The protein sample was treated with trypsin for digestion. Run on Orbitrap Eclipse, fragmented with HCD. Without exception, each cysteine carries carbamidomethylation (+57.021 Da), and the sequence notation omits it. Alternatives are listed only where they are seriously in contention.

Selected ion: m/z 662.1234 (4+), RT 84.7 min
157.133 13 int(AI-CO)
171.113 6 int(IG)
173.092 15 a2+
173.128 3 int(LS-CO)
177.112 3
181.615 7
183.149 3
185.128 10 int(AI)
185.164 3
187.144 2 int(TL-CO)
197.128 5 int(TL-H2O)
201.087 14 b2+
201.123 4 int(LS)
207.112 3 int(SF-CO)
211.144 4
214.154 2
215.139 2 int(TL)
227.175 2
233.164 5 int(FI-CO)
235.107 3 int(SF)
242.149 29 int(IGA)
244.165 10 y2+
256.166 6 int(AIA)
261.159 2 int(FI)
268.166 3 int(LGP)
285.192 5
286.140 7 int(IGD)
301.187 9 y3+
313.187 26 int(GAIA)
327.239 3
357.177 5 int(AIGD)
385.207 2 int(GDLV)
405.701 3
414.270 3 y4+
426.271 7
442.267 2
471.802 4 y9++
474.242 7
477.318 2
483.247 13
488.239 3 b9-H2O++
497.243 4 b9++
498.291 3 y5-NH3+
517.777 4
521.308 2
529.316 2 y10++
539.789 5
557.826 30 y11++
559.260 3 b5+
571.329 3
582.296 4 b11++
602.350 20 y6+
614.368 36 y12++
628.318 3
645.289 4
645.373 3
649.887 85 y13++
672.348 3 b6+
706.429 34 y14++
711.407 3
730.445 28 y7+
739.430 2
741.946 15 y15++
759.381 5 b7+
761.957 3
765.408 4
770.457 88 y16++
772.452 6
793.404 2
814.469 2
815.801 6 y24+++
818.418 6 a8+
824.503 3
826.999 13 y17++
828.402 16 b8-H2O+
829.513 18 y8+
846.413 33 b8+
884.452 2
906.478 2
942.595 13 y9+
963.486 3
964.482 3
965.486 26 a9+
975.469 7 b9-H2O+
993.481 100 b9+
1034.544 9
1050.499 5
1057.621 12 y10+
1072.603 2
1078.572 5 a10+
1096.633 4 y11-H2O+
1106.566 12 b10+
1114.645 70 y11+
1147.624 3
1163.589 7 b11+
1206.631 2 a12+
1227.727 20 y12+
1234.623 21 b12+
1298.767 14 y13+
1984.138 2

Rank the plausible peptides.
AEMARLSSFIGAIAIGDLVKSTLGPK
Estimated probability: 99%

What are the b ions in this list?
b2, b5, b6, b7, b8, b9, b10, b11 and b12.

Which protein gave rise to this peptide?
T-complex protein 1 subunit beta (CCT2, Q9W392), residues 20 to 45.

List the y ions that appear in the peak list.
y2, y3, y4, y6, y7, y8, y9, y10, y11, y12, y13, y14, y15, y16, y17 and y24.

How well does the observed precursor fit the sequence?
Against the calculated m/z of 662.1228, the error is +0.9 ppm.